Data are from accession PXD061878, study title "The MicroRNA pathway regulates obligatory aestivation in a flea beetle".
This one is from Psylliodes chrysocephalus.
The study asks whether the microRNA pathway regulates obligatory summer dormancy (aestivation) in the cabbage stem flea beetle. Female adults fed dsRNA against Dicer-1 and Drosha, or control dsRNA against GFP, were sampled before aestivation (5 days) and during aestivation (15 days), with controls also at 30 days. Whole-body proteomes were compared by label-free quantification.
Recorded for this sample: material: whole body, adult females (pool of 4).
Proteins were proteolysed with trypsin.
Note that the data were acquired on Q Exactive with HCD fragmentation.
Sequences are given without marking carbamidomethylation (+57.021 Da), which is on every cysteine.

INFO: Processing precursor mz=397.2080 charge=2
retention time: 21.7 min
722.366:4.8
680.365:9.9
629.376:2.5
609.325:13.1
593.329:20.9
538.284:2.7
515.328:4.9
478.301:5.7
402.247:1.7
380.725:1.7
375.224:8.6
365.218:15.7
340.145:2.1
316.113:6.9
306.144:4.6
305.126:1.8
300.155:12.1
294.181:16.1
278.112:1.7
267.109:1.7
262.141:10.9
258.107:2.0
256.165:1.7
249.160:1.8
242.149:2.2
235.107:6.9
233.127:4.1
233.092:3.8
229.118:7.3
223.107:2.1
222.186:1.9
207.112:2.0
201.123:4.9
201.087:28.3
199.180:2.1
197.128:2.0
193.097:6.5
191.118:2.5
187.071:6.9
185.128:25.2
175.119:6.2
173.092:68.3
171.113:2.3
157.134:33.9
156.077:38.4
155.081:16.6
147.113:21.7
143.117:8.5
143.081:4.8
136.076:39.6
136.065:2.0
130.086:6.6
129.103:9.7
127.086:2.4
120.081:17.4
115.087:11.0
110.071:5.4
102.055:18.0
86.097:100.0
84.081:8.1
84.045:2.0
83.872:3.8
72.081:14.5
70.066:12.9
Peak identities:
ion	m/z
y1 +K	147.113
y2 +F	294.181
y3 +A	365.218
y4 +I	478.301
y5 +D	593.329
y6 +E	722.366
b2 +AE	201.087
b3 +D	316.113
y1-H2O	129.103
y1-NH3	130.086
a2	173.092
internal IA-CO	157.134
internal IA	185.128
internal DI-CO	201.123
internal DI	229.118
internal DIA	300.155
imm. E-H2O	84.045
imm. K-NH3	84.081
imm. L/I	86.097
imm. E	102.055
imm. F	120.081
Best hit: AEDIAFK (very high, 99%)
Modified residues: none
Error: -0.4 ppm
Share of listed intensity explained: 60%
Protein: Ubiquitin carboxyl-terminal hydrolase (PSYICH_LOCUS13794, A0A9P0GJK8)
Residues: 139-145
Residues whose order the peaks leave open: none